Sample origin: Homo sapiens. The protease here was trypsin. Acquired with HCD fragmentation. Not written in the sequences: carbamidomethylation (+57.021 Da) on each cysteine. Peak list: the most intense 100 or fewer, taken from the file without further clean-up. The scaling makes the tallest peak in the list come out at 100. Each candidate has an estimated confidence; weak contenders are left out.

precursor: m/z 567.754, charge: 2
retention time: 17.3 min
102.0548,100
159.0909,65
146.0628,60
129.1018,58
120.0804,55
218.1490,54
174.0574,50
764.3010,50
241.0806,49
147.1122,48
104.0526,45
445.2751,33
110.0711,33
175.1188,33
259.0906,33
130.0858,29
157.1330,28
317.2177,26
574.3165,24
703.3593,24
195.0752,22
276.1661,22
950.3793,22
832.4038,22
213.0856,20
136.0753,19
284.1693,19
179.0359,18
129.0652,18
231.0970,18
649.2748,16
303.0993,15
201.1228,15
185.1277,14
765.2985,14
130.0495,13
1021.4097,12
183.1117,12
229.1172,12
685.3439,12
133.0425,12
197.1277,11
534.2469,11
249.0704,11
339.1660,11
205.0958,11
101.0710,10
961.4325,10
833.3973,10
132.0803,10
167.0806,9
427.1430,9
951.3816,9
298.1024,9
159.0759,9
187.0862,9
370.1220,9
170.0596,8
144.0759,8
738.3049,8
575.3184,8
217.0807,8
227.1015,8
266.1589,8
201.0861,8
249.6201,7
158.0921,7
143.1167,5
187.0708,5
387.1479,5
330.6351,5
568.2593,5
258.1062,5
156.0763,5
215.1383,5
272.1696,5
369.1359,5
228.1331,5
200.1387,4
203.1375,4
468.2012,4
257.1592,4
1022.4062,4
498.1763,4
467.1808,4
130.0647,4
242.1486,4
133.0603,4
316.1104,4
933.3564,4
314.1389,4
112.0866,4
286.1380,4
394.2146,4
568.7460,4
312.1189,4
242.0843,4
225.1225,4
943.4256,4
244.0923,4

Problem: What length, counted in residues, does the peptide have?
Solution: The peptide is 10 residues long.

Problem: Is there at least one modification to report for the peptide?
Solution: Yes. Modification entry: acetylation on the N-terminus.

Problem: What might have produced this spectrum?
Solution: (+42.01)-MEEEEGAVAK [99%]

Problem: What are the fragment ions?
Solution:
  147.1122 y1
  218.1490 y2
  317.2177 y3
  445.2751 y5
  574.3165 y6
  703.3593 y7
  832.4038 y8
  174.0574 b1
  303.0993 b2
  129.1018 y1-H2O
  130.0858 y1-NH3
  200.1387 y2-H2O
  201.1228 y2-NH3
  685.3439 y7-H2O
  943.4256 y9-H2O
  146.0628 a1
  228.1331 internal-GAV
  242.1486 internal-AVA
  258.1062 internal-EGA
  298.1024 internal-EEG-H2O
  316.1104 internal-EEG
  387.1479 internal-EEGA
  102.0548 imm. E
  104.0526 imm. M
  575.3184 y6+i

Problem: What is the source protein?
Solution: Mitogen-activated protein kinase kinase kinase 10 (MAP3K10, Q02779), residues 1 to 10.